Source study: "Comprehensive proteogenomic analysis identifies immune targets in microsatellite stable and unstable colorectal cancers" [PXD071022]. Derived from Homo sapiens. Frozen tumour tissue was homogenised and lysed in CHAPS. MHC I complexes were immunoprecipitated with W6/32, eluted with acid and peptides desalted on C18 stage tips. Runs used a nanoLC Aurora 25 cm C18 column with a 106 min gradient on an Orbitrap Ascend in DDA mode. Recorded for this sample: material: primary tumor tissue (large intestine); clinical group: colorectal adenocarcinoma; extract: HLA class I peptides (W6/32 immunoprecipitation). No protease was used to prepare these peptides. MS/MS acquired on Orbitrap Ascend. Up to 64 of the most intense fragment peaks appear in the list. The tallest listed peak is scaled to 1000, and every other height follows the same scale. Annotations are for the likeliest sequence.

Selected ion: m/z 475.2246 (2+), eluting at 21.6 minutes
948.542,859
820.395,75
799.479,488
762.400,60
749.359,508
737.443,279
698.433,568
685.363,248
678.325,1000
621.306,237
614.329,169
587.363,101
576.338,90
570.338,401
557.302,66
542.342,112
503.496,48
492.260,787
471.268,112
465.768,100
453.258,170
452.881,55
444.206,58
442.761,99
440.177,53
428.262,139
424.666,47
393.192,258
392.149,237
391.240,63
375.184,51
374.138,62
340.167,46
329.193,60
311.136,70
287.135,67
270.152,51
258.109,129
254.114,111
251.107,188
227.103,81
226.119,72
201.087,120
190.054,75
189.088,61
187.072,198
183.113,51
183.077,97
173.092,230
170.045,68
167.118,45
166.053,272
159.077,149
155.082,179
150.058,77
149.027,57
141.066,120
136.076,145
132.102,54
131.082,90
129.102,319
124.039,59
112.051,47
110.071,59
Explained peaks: y1 +M[Oxidation] at 166.053; y3 +RA at 393.192; y5 +VE at 621.306; y6 +Q at 749.359; y6^2+ at 375.184; y7 +A at 820.395; b2 +EA at 201.087; y3-CH4SO at 329.193; y5-CH4SO at 557.302; y6-CH4SO at 685.363; b2-H2O at 183.077; b3-H2O at 311.136; a2 at 173.092
Ranking:
  EAQVERAM[Oxidation] - 65%
  EAQEVRAM[Oxidation] - 35%
Observed mass: 948.435 Da